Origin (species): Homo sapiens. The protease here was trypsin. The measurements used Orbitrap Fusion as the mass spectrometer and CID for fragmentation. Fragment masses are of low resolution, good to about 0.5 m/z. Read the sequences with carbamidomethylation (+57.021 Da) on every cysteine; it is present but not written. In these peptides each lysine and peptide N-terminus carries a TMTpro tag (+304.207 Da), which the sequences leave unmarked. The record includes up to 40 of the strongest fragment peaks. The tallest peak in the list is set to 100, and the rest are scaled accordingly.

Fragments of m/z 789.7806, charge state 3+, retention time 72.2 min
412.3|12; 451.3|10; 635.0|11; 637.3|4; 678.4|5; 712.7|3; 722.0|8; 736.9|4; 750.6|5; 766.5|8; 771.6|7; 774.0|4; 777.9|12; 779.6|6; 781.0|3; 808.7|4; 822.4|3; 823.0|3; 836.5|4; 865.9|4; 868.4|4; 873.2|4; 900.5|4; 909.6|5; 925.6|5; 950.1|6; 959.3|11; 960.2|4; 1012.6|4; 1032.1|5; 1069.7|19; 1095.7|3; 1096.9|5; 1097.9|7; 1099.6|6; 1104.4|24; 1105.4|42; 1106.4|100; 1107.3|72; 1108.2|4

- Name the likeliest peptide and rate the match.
  GSSSGGVKSSGGSSSVK
How sure: near certain, 99%
Competing matches: -

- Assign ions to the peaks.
  451.3	y1
635.0	b8++
637.3	y3
678.4	b9++
722.0	b10++
750.6	b11++
766.5	y10++
822.4	b13++
836.5	b7
873.2	y13++
900.5	b15-H2O++
909.6	b15++
925.6	y7
959.3	b16++
1012.6	y8
1099.6	y9

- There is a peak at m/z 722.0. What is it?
  Identity of m/z 722.0: b10++ - the first 10 residues (GSSSGGVKSS), charge 2+.